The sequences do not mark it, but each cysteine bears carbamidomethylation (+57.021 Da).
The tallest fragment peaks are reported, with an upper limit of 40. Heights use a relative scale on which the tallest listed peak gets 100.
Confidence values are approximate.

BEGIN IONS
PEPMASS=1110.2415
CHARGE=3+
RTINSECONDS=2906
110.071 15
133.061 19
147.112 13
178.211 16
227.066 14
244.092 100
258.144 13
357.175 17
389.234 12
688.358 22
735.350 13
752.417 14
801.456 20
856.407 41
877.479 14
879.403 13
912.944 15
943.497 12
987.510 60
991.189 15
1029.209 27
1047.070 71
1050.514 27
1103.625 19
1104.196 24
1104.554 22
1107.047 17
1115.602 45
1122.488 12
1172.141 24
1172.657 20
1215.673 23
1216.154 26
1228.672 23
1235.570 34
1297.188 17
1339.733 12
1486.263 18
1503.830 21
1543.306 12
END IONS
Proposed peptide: DQLGSSFYSHLPELHIFQIKGEIGNQLEK as its M+1 isotope, 90%
Modified residues: none | Cleavages seen: 17 of 28 | Residues whose order the peaks leave open: D1-Q2, G4-F7, P12-L14, F17-Q18, G21-E22, G24-Q26, L27-E28
Peak assignments: {"imm H": 110.07, "y1": 147.11, "b2-NH3": 227.07, "b2": 244.09, "y2-H2O": 258.14, "b3": 357.18, "y3": 389.23, "y6": 688.36, "y13^2+": 752.42, "y7": 801.46, "b15^2+": 856.41, "y15^2+": 877.48, "b16^2+": 912.94, "y9": 987.51, "y26^3+": 991.19, "y18^2+": 1047.07, "b18^2+": 1050.51, "y19^2+": 1103.63, "b19^2+": 1107.05, "y10": 1115.60, "b10": 1122.49, "y20^2+": 1172.14, "y20^2+ isotope": 1172.66, "y21^2+": 1215.67, "y11": 1228.67, "b11": 1235.57, "y22^2+": 1297.19, "y12-NH3": 1339.73, "y26^2+": 1486.26, "y13": 1503.83}

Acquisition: Recorded for this sample: run type: standard; material: synthetic tryptic peptide pool. Setup: Orbitrap Fusion ETD, HCD. No biological sample was used; the peptides were synthesised.